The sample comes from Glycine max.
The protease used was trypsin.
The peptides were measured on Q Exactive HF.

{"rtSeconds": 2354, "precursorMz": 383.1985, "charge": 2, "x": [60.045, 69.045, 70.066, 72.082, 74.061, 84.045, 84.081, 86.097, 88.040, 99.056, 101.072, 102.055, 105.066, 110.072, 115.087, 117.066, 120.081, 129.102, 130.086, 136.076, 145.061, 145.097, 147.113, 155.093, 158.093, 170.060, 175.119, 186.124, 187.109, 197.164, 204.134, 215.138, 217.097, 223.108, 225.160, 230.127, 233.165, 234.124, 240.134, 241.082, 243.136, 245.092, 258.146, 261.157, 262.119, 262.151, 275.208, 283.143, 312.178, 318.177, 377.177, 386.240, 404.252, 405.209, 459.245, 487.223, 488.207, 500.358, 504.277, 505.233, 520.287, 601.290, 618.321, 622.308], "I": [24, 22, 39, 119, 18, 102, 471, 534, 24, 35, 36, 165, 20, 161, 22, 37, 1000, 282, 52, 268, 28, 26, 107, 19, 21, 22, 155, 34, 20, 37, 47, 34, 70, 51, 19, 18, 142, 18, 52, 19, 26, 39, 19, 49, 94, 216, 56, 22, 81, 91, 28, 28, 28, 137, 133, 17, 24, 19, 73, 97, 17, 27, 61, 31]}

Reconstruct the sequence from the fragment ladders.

The neutral mass calculated from the precursor m/z 383.1985 and charge 2+ is 764.382 Da.

y ladder (C-terminus first), start = water + proton (19.018):
y1 147.113: +128.095 = K
y2 204.134: +57.021 = G
y3 261.157: +57.023 = G
y4 318.177: +57.020 = G
y5 405.209: +87.032 = S
y6 504.277: +99.068 = V
y7 618.321: +114.044 = N
MH+ exceeds the last y ion by 147.07, corresponding to F

The peptide in the match is FNVSGGGK, at 764.382 Da by calculation.

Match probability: 99%
What each peak is:
m/z 60.045: immonium S
m/z 72.082: immonium V
m/z 84.081: immonium K-NH3
m/z 120.081: immonium F
m/z 129.102: y1-H2O+
m/z 130.086: y1-NH3+
m/z 147.113: y1+
m/z 186.124: y2-H2O+
m/z 187.109: y2-NH3+
m/z 204.134: y2+
m/z 234.124: a2+
m/z 245.092: b2-NH3+
m/z 261.157: y3+
m/z 262.119: b2+
m/z 318.177: y4+
m/z 405.209: y5+
m/z 504.277: y6+
m/z 601.290: y7-NH3+
m/z 618.321: y7+